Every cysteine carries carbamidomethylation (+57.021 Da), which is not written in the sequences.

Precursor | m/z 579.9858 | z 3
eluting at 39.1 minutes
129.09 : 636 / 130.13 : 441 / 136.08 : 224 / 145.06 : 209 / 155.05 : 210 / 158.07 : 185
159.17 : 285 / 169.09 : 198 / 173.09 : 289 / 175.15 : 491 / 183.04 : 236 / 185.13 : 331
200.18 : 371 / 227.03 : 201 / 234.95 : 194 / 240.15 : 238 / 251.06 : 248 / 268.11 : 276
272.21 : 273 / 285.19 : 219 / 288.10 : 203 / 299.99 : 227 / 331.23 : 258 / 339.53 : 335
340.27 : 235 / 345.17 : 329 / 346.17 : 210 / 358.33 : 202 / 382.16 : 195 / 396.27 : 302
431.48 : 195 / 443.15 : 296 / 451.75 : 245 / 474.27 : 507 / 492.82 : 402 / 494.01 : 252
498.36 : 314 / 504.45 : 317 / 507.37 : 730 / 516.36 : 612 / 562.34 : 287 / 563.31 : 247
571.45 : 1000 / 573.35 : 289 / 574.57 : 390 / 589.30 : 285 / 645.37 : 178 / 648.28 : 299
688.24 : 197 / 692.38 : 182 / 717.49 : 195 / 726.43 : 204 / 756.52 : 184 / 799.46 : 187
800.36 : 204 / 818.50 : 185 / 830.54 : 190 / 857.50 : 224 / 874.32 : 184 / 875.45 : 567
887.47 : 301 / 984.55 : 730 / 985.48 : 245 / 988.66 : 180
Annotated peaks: y1 at 175.15, y4 at 474.27, y5 at 589.30, y6 at 717.49, y7 at 830.54, y8 at 887.47, y9 at 984.55, y9++ at 492.82, b2 at 285.19, y1-NH3 at 158.07, a1 at 129.09, a6 at 726.43, y9 isotope at 985.48
Rank 1: RKPIQMPGLQDVAER (99%)
Mods: none
Monoisotopic mass: 1736.9356 Da
Precursor error: -0.0 ppm
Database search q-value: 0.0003
Protein match: Chromosome-partitioning protein parB (parB, I7GC04)
Protein positions: 295-309
Taxon: Mycolicibacterium smegmatis
Observed mass: 1736.936 Da

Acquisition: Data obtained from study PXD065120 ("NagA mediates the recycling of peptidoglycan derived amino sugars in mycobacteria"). Sample species: Mycolicibacterium smegmatis. Conditions of this sample: material: whole cells; medium: Middlebrook 7H9; time: mid-exponential phase (OD600 0.8); genotype: nagA deletion mutant. Digestion of the proteins employed trypsin. Analysis was carried out on Orbitrap Fusion. Fragment tolerance: 0.5 m/z.